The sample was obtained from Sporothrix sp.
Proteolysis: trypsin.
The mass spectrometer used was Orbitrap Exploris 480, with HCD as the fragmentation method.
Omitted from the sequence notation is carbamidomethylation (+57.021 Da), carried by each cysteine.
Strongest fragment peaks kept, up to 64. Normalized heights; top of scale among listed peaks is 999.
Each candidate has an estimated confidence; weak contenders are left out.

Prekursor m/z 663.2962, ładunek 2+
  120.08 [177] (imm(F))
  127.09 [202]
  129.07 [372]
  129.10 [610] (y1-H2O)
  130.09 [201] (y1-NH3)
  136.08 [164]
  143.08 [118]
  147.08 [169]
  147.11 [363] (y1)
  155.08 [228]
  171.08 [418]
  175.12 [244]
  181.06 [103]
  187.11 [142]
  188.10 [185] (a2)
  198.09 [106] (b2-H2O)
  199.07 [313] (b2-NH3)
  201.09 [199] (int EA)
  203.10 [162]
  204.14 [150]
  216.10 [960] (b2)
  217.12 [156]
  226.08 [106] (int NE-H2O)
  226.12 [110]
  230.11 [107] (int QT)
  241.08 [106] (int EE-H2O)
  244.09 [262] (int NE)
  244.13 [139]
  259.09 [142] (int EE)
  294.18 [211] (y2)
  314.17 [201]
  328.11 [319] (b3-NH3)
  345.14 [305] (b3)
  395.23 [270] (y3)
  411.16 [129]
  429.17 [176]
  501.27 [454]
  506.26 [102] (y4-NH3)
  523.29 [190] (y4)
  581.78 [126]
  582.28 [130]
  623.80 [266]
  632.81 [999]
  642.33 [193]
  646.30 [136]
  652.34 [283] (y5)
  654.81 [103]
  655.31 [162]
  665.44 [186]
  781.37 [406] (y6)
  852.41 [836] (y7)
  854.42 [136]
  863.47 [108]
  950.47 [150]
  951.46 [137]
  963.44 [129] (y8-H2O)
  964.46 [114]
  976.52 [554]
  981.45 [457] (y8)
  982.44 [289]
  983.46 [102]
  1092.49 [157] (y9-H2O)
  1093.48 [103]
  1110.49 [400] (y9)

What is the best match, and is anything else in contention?
TNEEAEEQTFK [99%]

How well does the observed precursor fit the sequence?
A theoretical m/z of 663.2964 puts the error at -0.3 ppm.